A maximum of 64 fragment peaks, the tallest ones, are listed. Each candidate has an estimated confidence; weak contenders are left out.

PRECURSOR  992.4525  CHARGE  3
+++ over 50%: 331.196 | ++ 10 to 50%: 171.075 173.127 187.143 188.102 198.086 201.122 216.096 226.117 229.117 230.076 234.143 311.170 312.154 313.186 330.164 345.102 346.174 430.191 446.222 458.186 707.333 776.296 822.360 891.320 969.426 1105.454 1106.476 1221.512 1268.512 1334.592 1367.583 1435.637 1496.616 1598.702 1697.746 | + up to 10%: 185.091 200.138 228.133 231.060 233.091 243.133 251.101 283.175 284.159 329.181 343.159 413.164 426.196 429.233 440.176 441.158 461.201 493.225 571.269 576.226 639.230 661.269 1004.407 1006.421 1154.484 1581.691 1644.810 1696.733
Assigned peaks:
- y2 +SK, 234.143
- y3 +P, 331.196
- y4 +D, 446.222
- y6 +NF, 707.333
- y7 +D, 822.360
- y8 +F, 969.426
- y9 +H, 1106.476
- y10 +D, 1221.512
- y11 +L, 1334.592
- y12 +T, 1435.637
- y13 +Y, 1598.702
- b2 +NT, 216.096
- b3 +I, 329.181
- y3-H2O, 313.186
- y13-NH3, 1581.691
- b2-H2O, 198.086
- b3-H2O, 311.170
- b3-NH3, 312.154
- b4-H2O, 426.196
- a2, 188.102
- internal SL-CO, 173.127
- internal PS, 185.091
- internal NL-CO, 200.138
- internal SL, 201.122
- internal NL, 228.133
- internal ID, 229.117
- internal DN, 230.076
- internal DD, 231.060
- internal YS-H2O, 233.091
- internal LE, 243.133
- internal YS, 251.101
- internal TID, 330.164
- internal DNL, 343.159
- internal DDN, 345.102
- internal SLEV, 429.233
- internal IDDN, 458.186
- internal YSLE, 493.225
Top candidate: NTIDDNLYSLEVYTLDHFDNFDPSK 99%
Modifications: none | Calculated mass: 2974.3509 Da | Explained intensity: 70% | Bonds covered: 13 of 24 | Source protein: Transcription activator, effector binding (Fjoh_2178, A5FHW5) | Organism: Flavobacterium johnsoniae | Measured neutral mass: 2974.336 Da | Order not fixed by the main ion series: N1-T2, D4-V12, N20-F21, S24-K25

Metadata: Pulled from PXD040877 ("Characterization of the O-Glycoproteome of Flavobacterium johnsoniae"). The sample material stems from Flavobacterium johnsoniae UW101. The sample: strain: UW101; material: soluble fraction; extract: SDS-PAGE gel bands, trypsin digest. Protease used: trypsin. MS/MS acquired on Orbitrap Fusion Lumos.